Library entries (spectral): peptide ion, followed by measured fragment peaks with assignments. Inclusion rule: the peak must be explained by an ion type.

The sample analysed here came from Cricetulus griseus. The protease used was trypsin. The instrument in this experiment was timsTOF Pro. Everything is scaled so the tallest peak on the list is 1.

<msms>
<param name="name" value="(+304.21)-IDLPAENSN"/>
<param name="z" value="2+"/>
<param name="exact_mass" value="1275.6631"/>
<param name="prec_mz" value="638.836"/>
<masses>298.141 305.215 390.303 418.298 533.324 618.412 646.408 743.463 786.507 814.502 915.541 943.537</masses>
<heights>0.038 0.033 0.050 0.036 0.711 0.151 1.000 0.118 0.068 0.190 0.035 0.152</heights>
<assignment>"internal PAE" "intact tag" "a1" "b1" "b2" "a3" "b3" "b4" "a5" "b5" "a6" "b6"</assignment>
</msms>
Probability: 98%

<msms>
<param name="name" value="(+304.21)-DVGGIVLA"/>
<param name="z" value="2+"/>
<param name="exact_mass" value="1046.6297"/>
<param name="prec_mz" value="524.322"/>
<masses>203.139 420.240 491.313 519.312 576.329 605.355 633.350 718.438 746.432 845.504</masses>
<heights>0.013 0.208 0.036 0.086 0.293 0.155 1.000 0.349 0.238 0.014</heights>
<assignment>"y2" "b1" "a2" "b2" "b3" "a4" "b4" "a5" "b5" "b6"</assignment>
</msms>
Probability: 98%